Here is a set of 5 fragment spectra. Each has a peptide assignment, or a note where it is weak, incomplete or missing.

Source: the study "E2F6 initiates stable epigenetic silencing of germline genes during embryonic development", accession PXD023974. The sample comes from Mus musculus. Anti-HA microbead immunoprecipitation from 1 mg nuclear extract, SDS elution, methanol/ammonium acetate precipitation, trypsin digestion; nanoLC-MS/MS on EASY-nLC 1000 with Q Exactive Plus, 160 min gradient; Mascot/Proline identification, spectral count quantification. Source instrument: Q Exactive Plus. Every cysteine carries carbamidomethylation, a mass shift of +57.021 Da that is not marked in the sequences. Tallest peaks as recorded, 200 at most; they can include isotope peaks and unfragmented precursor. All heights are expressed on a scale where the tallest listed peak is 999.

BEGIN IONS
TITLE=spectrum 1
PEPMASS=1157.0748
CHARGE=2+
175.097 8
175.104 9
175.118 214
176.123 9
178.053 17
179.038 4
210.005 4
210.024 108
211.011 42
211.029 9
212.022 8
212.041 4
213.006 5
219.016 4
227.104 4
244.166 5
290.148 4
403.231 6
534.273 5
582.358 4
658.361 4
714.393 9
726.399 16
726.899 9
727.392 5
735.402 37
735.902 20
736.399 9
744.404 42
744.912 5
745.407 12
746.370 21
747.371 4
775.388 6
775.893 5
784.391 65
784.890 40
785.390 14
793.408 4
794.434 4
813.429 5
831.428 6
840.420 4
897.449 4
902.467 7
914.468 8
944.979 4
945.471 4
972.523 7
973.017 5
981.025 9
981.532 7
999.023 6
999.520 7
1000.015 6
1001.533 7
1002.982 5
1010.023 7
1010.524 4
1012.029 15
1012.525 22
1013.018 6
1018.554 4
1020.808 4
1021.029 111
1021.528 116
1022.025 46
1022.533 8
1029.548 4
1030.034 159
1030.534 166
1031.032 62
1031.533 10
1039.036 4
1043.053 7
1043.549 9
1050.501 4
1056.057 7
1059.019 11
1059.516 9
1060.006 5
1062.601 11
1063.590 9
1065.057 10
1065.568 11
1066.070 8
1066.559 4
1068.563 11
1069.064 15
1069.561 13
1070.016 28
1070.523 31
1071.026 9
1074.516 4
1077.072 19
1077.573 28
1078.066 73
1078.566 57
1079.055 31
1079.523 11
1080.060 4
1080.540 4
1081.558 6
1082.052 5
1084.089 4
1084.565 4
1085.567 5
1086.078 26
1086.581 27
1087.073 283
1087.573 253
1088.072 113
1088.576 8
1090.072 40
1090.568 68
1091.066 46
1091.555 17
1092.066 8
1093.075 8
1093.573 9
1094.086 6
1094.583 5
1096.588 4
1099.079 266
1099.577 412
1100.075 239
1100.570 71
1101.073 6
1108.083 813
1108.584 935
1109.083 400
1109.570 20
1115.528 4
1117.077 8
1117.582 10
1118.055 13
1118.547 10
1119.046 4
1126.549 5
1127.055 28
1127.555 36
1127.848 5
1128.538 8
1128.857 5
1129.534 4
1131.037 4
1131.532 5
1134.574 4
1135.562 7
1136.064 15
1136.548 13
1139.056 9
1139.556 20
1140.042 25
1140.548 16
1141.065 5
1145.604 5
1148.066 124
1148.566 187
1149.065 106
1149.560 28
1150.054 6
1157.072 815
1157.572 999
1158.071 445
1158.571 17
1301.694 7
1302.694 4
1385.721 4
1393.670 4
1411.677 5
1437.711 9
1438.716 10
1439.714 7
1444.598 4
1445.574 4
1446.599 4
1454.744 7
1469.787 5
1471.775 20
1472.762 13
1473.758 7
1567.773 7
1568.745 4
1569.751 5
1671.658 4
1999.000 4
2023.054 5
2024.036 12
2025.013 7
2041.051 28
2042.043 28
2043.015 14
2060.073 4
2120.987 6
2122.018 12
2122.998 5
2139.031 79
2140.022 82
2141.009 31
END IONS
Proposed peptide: unassigned

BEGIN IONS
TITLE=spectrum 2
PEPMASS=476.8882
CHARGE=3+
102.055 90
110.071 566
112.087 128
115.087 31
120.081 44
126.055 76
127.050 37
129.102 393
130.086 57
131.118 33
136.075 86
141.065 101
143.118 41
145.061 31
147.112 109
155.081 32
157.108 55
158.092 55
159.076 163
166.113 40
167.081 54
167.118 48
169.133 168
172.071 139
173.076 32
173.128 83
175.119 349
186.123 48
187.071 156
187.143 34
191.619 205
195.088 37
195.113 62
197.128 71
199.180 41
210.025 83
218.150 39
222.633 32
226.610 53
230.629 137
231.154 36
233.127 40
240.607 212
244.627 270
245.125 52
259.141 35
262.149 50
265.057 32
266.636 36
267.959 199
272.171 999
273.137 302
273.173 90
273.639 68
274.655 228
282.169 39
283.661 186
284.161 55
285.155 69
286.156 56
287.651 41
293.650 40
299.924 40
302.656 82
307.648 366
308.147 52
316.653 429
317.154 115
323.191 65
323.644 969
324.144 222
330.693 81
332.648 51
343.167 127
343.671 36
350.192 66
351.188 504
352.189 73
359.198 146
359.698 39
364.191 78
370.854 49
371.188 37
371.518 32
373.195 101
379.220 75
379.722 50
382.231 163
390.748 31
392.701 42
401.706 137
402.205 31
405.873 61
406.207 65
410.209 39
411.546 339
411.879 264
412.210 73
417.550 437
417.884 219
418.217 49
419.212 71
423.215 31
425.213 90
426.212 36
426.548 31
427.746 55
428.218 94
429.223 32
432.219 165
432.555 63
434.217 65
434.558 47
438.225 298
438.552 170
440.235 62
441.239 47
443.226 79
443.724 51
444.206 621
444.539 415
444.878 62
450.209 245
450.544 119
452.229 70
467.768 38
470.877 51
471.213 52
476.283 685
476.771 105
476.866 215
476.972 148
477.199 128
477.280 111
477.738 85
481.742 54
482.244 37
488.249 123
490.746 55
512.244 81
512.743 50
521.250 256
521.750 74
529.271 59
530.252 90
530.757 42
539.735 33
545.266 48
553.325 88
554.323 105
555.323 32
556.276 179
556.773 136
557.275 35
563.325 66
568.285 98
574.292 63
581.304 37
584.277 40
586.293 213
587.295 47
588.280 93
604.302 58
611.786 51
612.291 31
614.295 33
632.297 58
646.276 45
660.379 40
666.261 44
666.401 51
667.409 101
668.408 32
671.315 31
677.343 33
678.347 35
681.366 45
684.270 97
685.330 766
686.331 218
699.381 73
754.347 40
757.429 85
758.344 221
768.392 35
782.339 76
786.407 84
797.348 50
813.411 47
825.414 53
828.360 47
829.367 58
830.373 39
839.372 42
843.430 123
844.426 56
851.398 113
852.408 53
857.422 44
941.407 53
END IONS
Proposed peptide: RGHHGSLGTSS[Phospho]PR
Confidence: 60%
Runners-up: RGHHGSLGTS[Phospho]SPR 30%
The site of the modification is ambiguous.
Peak assignments for the first candidate:
* 110.07 = immonium H
* 112.09 = immonium R-NH3
* 157.11 = y1-H2O
* 158.09 = y1-NH3
* 175.12 = y1
* 244.63 = b4++
* 245.13 = b4++ iso1
* 272.17 = y2
* 273.14 = b5++
* 273.17 = y2 iso1
* 273.64 = b5++ iso1
* 293.65 = y6-H3PO4++
* 307.65 = b6-H2O++
* 308.15 = b6-H2O++ iso1
* 316.65 = b6++
* 317.15 = b6++ iso1
* 323.19 = a3
* 350.19 = y7-H3PO4++
* 351.19 = b3
* 352.19 = b3 iso1
* 359.20 = internal SLGT
* 364.19 = b7-H2O++
* 373.20 = b7++
* 392.70 = b8-H2O++
* 401.71 = b8++
* 402.21 = b8++ iso1
* 443.23 = b9-H2O++
* 443.72 = b9-H2O++ iso1
* 452.23 = b9++
* 488.25 = b4
* 490.75 = y10-H3PO4++
* 529.27 = y5-H3PO4
* 530.25 = b11-H3PO4++
* 530.76 = b11-H3PO4++ iso1
* 539.74 = y10++
* 545.27 = b5
* 586.29 = y6-H3PO4
* 587.30 = y6-H3PO4 iso1
* 604.30 = a6
* 614.30 = b6-H2O
* 632.30 = b6
* 666.26 = y6-H2O
* 684.27 = y6
* 699.38 = y7-H3PO4
* 786.41 = y8-H3PO4
* 797.35 = y7
* 843.43 = y9-H3PO4
* 844.43 = y9-H3PO4 iso1
* 941.41 = y9

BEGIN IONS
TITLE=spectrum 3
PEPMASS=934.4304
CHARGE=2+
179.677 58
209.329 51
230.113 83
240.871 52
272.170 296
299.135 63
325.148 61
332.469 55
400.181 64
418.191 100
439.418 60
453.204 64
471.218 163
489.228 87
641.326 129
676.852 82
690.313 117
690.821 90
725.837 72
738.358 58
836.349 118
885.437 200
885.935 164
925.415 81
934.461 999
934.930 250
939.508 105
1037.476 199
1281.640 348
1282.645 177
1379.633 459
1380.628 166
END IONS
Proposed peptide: no confident match

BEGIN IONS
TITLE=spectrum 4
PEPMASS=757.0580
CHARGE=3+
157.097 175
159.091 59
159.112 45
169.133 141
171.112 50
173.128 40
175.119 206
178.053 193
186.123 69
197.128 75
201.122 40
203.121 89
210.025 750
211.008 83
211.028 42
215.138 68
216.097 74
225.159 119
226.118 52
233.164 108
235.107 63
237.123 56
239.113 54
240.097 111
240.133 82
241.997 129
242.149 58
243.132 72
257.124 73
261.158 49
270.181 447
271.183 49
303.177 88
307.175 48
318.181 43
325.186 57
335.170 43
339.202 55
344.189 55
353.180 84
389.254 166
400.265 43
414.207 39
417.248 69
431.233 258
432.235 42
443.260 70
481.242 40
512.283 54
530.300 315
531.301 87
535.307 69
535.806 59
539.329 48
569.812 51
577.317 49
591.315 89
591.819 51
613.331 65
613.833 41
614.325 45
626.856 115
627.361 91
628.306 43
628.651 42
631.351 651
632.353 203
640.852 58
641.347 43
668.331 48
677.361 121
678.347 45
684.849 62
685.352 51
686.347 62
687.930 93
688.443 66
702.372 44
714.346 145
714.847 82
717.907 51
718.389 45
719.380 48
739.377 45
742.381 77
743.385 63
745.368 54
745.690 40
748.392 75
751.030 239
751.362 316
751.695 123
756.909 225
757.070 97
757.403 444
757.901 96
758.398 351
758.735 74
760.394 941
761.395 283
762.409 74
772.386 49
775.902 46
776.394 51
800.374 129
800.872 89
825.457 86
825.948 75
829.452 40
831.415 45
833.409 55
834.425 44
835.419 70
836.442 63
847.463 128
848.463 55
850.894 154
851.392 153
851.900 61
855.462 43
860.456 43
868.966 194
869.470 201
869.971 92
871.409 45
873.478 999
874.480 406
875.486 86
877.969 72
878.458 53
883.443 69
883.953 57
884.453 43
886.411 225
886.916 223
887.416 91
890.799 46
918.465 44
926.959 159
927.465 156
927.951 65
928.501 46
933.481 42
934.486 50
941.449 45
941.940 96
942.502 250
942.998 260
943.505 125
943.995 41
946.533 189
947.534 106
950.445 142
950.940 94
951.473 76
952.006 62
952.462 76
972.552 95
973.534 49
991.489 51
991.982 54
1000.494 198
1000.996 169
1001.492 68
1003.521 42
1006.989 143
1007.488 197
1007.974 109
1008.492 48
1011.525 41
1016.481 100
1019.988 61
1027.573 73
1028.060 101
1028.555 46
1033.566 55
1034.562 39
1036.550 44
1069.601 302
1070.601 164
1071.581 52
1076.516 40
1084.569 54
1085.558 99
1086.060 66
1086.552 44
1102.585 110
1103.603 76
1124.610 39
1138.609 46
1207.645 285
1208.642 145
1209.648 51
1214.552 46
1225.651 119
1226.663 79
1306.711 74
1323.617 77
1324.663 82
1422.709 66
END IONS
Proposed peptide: VGLFSSQKVSS[Phospho]PVLETVQQR
Confidence: 98%
Peak assignments:
* 157.10 = b2
* 169.13 = internal PV-CO
* 171.11 = internal GL
* 173.13 = internal TV-CO
* 175.12 = y1
* 197.13 = internal PV
* 201.12 = internal TV
* 215.14 = internal LE-CO
* 216.10 = internal SQ
* 233.16 = internal LF-CO
* 235.11 = internal FS
* 243.13 = internal LE
* 257.12 = internal QQ
* 261.16 = internal LF
* 270.18 = b3
* 271.18 = b3 iso1
* 303.18 = y2
* 307.18 = y5-H2O++
* 318.18 = internal GLF
* 344.19 = internal SQK
* 389.25 = a4
* 414.21 = y3-NH3
* 417.25 = b4
* 431.23 = y3
* 432.24 = y3 iso1
* 443.26 = internal SQKV
* 530.30 = y4
* 531.30 = y4 iso1
* 535.31 = y9++
* 535.81 = y9++ iso1
* 569.81 = y10-H3PO4++
* 591.32 = b6
* 614.33 = y5-NH3
* 631.35 = y5
* 632.35 = y5 iso1
* 742.38 = y6-H2O
* 743.39 = y6-H2O iso1
* 760.39 = y6
* 761.40 = y6 iso1
* 762.41 = y6 iso2
* 775.90 = y13++
* 776.39 = y13++ iso1
* 829.45 = b8-H2O
* 831.42 = y14-NH3++
* 847.46 = b8
* 848.46 = b8 iso1
* 855.46 = y7-H2O
* 873.48 = y7
* 874.48 = y7 iso1
* 875.49 = y7 iso2
* 877.97 = y16-H3PO4++
* 878.46 = y16-H3PO4++ iso1
* 883.44 = y15++
* 883.95 = y15++ iso1
* 884.45 = y15++ iso2
* 926.96 = y16++
* 927.47 = y16++ iso1
* 927.95 = y16++ iso2
* 946.53 = b9
* 947.53 = b9 iso1
* 972.55 = y8
* 991.49 = y17-H2O++
* 991.98 = y17-H2O++ iso1
* 1000.49 = y17++
* 1001.00 = y17++ iso1
* 1001.49 = y17++ iso2
* 1033.57 = b10
* 1034.56 = b10 iso1
* 1036.55 = y19-H3PO4++
* 1069.60 = y9
* 1070.60 = y9 iso1
* 1085.56 = y19++
* 1086.06 = y19++ iso1
* 1086.55 = y19++ iso2
* 1102.59 = b11-H3PO4
* 1103.60 = b11-H3PO4 iso1
* 1138.61 = y10-H3PO4
* 1225.65 = y11-H3PO4
* 1226.66 = y11-H3PO4 iso1
* 1323.62 = y11
* 1422.71 = y12

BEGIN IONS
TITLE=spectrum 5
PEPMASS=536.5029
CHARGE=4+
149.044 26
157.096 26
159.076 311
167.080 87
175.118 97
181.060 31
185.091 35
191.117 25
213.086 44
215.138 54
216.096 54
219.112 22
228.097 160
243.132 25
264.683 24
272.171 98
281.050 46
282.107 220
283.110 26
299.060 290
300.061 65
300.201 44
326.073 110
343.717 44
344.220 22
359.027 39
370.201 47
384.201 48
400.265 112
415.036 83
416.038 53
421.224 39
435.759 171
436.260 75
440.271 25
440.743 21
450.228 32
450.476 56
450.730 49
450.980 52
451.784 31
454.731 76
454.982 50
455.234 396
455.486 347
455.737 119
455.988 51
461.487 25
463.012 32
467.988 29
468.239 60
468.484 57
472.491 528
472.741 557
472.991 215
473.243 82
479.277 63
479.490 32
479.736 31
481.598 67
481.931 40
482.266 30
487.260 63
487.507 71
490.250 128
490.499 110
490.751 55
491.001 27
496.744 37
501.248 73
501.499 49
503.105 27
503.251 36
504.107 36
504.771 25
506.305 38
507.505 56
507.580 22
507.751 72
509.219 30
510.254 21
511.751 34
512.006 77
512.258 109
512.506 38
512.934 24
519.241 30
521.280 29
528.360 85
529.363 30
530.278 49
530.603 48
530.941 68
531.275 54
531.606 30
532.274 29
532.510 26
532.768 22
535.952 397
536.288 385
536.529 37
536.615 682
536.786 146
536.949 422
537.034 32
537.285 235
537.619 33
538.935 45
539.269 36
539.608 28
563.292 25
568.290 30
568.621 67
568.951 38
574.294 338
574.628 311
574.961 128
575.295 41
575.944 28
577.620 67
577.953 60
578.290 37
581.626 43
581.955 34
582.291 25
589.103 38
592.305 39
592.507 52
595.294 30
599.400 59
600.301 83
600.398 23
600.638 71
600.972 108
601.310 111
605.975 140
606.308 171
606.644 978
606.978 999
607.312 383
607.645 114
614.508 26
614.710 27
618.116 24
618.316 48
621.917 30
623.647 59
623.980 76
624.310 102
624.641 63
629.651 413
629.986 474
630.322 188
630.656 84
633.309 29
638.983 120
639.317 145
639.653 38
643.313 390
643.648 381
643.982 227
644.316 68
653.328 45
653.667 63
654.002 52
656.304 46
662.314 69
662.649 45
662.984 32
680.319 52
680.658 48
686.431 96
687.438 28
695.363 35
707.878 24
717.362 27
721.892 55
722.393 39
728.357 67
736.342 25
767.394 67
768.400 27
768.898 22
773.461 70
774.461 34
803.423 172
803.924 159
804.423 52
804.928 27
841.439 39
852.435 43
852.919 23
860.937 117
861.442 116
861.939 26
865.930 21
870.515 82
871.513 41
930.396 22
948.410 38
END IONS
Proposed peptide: SAS[Phospho]PDYNRTNSPSSAKKPR
Confidence: 95%
Peak assignments:
* 159.08 = b2
* 175.12 = y1
* 228.10 = b3-H3PO4
* 264.68 = y4++
* 272.17 = y2
* 300.20 = y5++
* 326.07 = b3
* 343.72 = y6++
* 344.22 = y6++ iso1
* 400.27 = y3
* 435.76 = y8++
* 436.26 = y8++ iso1
* 455.23 = y16++++
* 455.49 = y16++++ iso1
* 455.74 = y16++++ iso2
* 455.99 = y16++++ iso3
* 479.28 = y9++
* 481.60 = y13+++
* 481.93 = y13+++ iso1
* 482.27 = y13+++ iso2
* 512.01 = p-H3PO4++++
* 512.26 = p-H3PO4++++ iso1
* 512.51 = p-H3PO4++++ iso2
* 528.36 = y4
* 529.36 = y4 iso1
* 574.29 = y15+++
* 574.63 = y15+++ iso1
* 574.96 = y15+++ iso2
* 575.30 = y15+++ iso3
* 599.40 = y5
* 600.40 = y5 iso1
* 606.64 = y16+++
* 606.98 = y16+++ iso1
* 607.31 = y16+++ iso2
* 607.65 = y16+++ iso3
* 662.31 = y17+++
* 662.65 = y17+++ iso1
* 662.98 = y17+++ iso2
* 686.43 = y6
* 687.44 = y6 iso1
* 721.89 = y13++
* 722.39 = y13++ iso1
* 773.46 = y7
* 774.46 = y7 iso1
* 803.42 = y14++
* 803.92 = y14++ iso1
* 804.42 = y14++ iso2
* 804.93 = y14++ iso3
* 860.94 = y15++
* 861.44 = y15++ iso1
* 861.94 = y15++ iso2
* 870.52 = y8
* 871.51 = y8 iso1